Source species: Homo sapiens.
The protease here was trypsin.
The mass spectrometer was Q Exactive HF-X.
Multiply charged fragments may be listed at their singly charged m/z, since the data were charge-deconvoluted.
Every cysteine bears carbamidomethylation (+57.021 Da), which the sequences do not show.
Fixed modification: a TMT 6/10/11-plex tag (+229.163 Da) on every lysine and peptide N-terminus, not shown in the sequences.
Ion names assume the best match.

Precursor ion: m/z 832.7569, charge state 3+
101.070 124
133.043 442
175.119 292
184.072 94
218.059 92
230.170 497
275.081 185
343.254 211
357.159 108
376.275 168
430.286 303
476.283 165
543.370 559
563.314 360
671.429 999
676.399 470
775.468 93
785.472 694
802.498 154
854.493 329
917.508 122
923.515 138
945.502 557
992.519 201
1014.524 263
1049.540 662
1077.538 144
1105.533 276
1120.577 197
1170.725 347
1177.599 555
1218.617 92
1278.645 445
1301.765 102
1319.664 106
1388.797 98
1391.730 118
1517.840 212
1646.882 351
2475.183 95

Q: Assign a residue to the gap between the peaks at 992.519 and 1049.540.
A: The residue matching the gap of 57.021 is glycine (G), residue mass 57.021.

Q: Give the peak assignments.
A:
| m/z | ion |
|---|---|
| 175.119 | y1 +R |
| 476.283 | y4 +STL |
| 563.314 | y5 +S |
| 676.399 | y6 +L |
| 775.468 | y7 +V |
| 992.519 | y9 +CG |
| 1049.540 | y10 +G |
| 1120.577 | y11 +A |
| 1177.599 | y12 +G |
| 1278.645 | y13 +T |
| 1391.730 | y14 +L |
| 343.254 | b1 +L |
| 430.286 | b2 +S |
| 543.370 | b3 +L |
| 671.429 | b4 +Q |
| 785.472 | b5 +N |
| 945.502 | b6 +C |
| 1105.533 | b7 +C |
| 1218.617 | b8 +L |
| 1319.664 | b9 +T |
| 917.508 | a6 |
| 1077.538 | a7 |
| 218.059 | internal GC |
| 275.081 | internal NC |
| 101.070 | imm(Q) |
| 133.043 | imm(C(cam)) |
| 230.170 | cleaved tag |

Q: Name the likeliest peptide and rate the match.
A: LSLQNCCLTGAGCGVLSSTLR
P(correct): 99%
Next best: -

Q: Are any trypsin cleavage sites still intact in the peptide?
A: Zero missed sites.

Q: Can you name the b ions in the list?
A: b1, b2, b3, b4, b5, b6, b7, b8 and b9.